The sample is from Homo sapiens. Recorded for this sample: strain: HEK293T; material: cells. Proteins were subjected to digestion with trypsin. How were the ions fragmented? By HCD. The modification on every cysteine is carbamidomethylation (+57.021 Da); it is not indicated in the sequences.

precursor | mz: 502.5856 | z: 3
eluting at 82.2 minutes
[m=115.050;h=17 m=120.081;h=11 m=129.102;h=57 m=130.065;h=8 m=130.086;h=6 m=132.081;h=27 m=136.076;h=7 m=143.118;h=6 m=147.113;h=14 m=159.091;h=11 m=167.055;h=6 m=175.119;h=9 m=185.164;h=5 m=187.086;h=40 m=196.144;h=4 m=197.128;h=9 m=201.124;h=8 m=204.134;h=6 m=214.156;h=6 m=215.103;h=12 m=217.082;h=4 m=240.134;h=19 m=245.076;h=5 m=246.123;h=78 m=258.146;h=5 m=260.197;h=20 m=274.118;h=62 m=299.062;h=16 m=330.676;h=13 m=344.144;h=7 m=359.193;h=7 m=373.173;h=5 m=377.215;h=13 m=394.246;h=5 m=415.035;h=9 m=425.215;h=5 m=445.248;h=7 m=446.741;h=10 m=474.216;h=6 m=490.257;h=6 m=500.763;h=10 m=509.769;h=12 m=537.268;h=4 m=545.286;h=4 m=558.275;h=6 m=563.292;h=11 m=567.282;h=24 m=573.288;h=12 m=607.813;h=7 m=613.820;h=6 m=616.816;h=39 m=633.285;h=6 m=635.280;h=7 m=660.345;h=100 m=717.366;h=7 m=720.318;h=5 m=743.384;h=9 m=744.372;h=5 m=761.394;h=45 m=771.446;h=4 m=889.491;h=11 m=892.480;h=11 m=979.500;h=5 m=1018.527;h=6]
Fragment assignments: 175.119 is y1, 377.215 is y3, 563.292 is y4, 660.345 is y5, 330.676 is y5++, 761.394 is y6, 889.491 is y7, 445.248 is y7++, 1018.527 is y8, 509.769 is y8++, 567.282 is y9++, 616.816 is y10++, 274.118 is b2, 545.286 is y4-H2O, 743.384 is y6-H2O, 744.372 is y6-NH3, 500.763 is y8-H2O++, 558.275 is y9-H2O++, 607.813 is y10-H2O++, 246.123 is a2, 215.103 is int VD, 217.082 is int DE-CO, 240.134 is int EK-H2O, 245.076 is int DE, 258.146 is int EK, 344.144 is int VDE, 359.193 is int EKT, 373.173 is int DEK, 474.216 is int DEKT, 159.091 is imm W
Candidate: SWVDEKTPWTTR (99%)
PTMs: none
Theoretical neutral mass: 1504.7310 Da
Backbone bonds with an ion: 9 of 11
Protein match: Transcription initiation factor TFIID subunit 6 (TAF6, P49848)
Residues: 362-373
Measured neutral mass: 1504.735 Da
Order taken from the database: S1-W2